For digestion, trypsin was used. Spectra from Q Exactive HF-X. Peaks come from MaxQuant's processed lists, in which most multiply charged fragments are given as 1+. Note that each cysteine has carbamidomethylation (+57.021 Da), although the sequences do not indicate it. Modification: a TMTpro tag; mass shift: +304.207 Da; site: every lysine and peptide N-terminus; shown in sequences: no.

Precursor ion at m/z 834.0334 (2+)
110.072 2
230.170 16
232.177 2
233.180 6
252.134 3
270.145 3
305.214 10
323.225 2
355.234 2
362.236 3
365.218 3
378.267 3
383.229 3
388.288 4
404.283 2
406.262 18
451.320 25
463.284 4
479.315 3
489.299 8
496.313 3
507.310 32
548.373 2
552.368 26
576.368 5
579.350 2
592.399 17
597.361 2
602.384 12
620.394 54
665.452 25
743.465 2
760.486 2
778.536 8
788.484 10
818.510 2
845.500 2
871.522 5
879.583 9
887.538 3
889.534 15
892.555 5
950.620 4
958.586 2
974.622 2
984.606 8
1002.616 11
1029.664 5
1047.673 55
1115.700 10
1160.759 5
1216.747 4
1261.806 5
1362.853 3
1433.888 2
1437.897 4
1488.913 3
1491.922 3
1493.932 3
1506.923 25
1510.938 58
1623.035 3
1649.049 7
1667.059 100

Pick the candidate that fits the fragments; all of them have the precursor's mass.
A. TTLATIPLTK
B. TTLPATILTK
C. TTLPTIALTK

B.

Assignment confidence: very strong, 99%
What each peak is:
252.134	int. PAT-H2O
270.145	int. PAT
305.214	intact tag
378.267	a1
383.229	int. TLPA
406.262	b1
451.320	y1
479.315	a2
489.299	b2-H2O
496.313	int. PATIL
507.310	b2
552.368	y2
592.399	a3
597.361	int. PATILT
602.384	b3-H2O
620.394	b3
665.452	y3
760.486	a5
778.536	y4
788.484	b5
871.522	b6-H2O
879.583	y5
889.534	b6
950.620	y6
974.622	a7
984.606	b7-H2O
1002.616	b7
1029.664	y7-H2O
1047.673	y7
1115.700	b8
1160.759	y8
1216.747	b9
1261.806	y9
1667.059	parent